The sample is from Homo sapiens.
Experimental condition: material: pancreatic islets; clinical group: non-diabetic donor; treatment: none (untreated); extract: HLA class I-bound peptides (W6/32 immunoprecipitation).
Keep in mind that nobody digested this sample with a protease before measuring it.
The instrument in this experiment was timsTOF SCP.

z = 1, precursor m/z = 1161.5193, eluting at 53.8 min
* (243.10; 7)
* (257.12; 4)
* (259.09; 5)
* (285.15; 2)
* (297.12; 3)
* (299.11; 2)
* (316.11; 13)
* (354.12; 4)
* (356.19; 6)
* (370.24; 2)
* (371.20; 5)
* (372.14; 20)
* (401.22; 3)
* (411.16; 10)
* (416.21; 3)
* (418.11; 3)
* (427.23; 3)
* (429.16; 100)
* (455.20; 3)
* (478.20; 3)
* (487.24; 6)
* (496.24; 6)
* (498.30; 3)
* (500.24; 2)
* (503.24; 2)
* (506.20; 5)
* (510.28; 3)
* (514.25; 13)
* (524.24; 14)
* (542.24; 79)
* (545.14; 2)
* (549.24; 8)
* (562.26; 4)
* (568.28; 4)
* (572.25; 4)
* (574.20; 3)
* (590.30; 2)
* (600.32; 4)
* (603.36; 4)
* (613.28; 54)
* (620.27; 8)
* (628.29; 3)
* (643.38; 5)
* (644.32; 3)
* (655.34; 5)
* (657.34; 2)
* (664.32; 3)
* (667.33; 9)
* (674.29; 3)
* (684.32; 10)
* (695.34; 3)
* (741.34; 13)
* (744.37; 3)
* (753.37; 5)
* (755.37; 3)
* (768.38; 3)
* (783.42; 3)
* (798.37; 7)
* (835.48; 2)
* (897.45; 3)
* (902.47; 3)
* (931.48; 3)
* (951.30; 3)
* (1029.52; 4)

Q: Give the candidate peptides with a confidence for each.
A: [Acetyl]-AEEGIAAGGVMD 99%

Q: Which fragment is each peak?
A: b2 (243.10), internal-AAGG (257.12), internal-EE (259.09), internal-EEG (316.11), internal-EGIA (371.20), b3 (372.14), b4 (429.16), y5 (478.20), a5 (514.25), b5 (542.24), y6 (549.24), b6 (613.28), y7 (620.27), b7 (684.32), b8 (741.34), b9 (798.37), b10 (897.45)

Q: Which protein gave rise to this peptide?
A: Small ribosomal subunit protein eS12 (RPS12, P25398), residues 2 to 13.